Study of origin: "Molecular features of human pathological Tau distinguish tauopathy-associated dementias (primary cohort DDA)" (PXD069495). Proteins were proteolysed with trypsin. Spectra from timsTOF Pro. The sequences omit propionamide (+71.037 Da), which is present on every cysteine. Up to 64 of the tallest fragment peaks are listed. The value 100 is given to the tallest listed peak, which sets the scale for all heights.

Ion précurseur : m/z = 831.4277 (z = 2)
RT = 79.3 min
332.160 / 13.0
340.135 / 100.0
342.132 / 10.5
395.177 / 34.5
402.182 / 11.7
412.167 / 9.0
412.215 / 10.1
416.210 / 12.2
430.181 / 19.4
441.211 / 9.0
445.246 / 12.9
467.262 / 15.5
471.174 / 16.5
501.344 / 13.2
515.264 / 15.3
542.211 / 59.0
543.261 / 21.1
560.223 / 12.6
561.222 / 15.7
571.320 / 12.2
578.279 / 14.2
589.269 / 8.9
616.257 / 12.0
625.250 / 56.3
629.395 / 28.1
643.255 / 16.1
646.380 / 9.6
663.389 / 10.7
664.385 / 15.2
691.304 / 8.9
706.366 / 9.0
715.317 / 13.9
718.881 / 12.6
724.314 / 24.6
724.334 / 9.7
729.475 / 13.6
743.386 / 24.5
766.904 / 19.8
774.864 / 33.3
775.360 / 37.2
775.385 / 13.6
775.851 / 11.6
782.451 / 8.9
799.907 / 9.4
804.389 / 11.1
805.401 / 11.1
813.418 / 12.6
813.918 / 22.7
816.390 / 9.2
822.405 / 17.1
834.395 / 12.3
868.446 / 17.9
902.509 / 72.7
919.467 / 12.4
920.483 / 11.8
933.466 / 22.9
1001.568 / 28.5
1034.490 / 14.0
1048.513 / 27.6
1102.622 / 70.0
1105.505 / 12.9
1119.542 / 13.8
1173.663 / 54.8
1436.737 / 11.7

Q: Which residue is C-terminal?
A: Residue: lysine (K).

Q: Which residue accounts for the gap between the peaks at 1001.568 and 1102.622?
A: A difference of 101.054 is observed; it matches threonine (T), residue mass 101.048.

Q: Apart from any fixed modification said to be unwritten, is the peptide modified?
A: Nope.

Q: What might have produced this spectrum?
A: EPMMATVCVQQLLK (confidence 0.99)

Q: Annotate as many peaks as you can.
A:
b3-18: 340.135
CVQ internal: 402.182
b4-18: 471.174
y4: 501.344
b5-18: 542.211
b5: 560.223
y5: 629.395
b6-18: 643.255
y13(2+): 766.904
prec-18(2+): 822.405
y7: 902.509
y8: 1001.568
y9: 1102.622
y10: 1173.663

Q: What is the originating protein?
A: Huntingtin (HTT, P42858), residues 1304 to 1317.